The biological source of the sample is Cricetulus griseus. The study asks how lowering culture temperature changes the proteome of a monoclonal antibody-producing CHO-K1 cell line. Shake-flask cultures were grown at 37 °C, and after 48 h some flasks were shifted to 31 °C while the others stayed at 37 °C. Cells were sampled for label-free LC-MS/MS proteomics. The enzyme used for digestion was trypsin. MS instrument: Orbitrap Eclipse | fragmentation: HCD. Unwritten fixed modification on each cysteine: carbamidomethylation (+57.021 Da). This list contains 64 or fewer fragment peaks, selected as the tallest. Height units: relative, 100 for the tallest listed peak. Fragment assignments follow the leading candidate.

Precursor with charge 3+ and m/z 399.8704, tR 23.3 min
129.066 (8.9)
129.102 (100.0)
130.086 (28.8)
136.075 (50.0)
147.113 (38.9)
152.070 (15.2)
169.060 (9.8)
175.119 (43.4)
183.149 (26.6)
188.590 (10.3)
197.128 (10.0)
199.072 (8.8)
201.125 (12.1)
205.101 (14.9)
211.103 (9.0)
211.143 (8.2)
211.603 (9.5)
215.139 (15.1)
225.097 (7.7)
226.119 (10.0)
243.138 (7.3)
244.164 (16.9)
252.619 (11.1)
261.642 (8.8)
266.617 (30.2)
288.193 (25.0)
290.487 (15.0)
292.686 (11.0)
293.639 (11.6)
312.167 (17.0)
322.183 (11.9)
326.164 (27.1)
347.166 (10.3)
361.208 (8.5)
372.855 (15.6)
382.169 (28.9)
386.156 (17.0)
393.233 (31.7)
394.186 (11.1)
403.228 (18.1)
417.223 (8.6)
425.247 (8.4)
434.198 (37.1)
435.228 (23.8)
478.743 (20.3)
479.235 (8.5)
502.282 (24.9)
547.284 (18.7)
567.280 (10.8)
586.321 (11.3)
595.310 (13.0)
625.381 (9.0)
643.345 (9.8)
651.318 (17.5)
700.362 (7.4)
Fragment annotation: [(175.119, "y1 +R"), (347.166, "y3 +GD"), (434.198, "y4 +S"), (547.284, "y5 +L"), (205.101, "b3 2+ +HRD"), (261.642, "b4 2+ +L"), (651.318, "b5 +E"), (326.164, "b5 2+")]
Ranking:
#1 HRDLELSGDR [0.99]
Mods: none; Theoretical neutral mass: 1196.5898 Da; Matched intensity: 18%; Bond coverage: 6 of 9; Observed mass: 1196.589 Da; Residues whose order the peaks leave open: H1-D3, G8-D9